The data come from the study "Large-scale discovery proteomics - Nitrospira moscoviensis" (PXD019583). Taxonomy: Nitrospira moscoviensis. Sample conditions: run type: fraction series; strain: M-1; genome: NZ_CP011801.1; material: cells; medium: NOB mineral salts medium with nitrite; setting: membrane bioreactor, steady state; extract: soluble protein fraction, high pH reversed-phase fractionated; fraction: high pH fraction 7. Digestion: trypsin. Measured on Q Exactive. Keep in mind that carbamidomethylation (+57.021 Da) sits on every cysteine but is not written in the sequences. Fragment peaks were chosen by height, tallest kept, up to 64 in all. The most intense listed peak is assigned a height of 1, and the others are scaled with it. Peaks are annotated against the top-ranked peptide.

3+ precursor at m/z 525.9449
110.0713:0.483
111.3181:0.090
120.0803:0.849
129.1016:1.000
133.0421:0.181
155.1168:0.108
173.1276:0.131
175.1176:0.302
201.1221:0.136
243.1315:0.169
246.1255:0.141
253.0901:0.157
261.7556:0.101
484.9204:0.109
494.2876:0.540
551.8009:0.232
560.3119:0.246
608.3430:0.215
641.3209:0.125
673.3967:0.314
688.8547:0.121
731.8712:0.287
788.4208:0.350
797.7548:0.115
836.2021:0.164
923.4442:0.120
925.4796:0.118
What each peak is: 175.1176 -> y1 | 494.2876 -> y9^2 | 551.8009 -> y10^2 | 608.3430 -> y11^2 | 731.8712 -> y13^2 | 201.1221 -> b2 | 173.1276 -> a2 | 133.0421 -> imm C(cam)
Match: LSCLDGLTGITNRR
Certainty: probable
Precursor error: -4.4 ppm | Cleavages seen: 6 of 13 | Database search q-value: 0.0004 | From protein: diguanylate cyclase (NITMOv2_1123, A0A0K2G9L9) | Location: 159-172 | Measured neutral mass: 1574.813 Da | Residues whose order the peaks leave open: G6-R13
Further peaks fit a co-eluting peptide: FKELMHDLSNIAR, charge 3, m/z 525.27; its peaks: 560.3119 -> y5 | 673.3967 -> y6 | 788.4208 -> y7 | 925.4796 -> y8